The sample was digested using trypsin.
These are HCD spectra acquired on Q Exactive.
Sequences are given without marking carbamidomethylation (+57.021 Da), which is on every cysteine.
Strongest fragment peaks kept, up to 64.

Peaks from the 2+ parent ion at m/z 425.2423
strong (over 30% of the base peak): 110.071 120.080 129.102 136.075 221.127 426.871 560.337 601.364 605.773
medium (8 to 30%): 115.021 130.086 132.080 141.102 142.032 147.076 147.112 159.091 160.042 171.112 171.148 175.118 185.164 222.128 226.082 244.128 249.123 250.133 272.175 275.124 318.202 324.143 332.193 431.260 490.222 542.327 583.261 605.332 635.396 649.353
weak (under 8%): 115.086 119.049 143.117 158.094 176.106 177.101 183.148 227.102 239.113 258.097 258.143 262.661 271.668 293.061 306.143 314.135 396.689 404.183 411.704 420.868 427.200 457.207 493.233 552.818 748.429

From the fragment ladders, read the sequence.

A neutral mass of 848.470 Da follows from the precursor at m/z 425.2423 with charge 2+.

y ions, from the C-terminus, starting at water plus a proton (19.018):
y1 147.112: +128.094 = K
y3 332.193: +185.081 = a gap, perhaps A + N, or G + Q
y4 431.260: +99.067 = V
y6 601.364: +170.104 = a gap, perhaps A + V, or G + L/I
y7 748.429: +147.065 = F
Intact peptide (MH+) less the final y ion: 101.05 = T

The b ions, taken from the N-terminus, build up from a proton (1.007):
b2 249.123: +248.116 = a gap, perhaps F + T
b3 306.143: +57.020 = G

Given the precursor mass, the b ion at 306.143 and the y ion at 431.260 break bonds that are 113.08 apart: L/I

Together the steps give TFGLV<185.081>K, with each open stretch written as its mass. Read L as L or I.

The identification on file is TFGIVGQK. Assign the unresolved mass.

GQ accounts for the 185.081 gap (calc. 185.080).
Its calculated mass is 848.476 Da, and the precursor gives 848.470.

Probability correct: 99%
Fragment assignments: immonium F at 120.08 | y1-18 at 129.10 | y1-17 at 130.09 | y1 at 147.11 | a2 at 221.13 | b2 at 249.12 | y2-17 at 258.14 | b3 at 306.14 | y3 at 332.19 | y4 at 431.26 | y6 at 601.36 | y7 at 748.43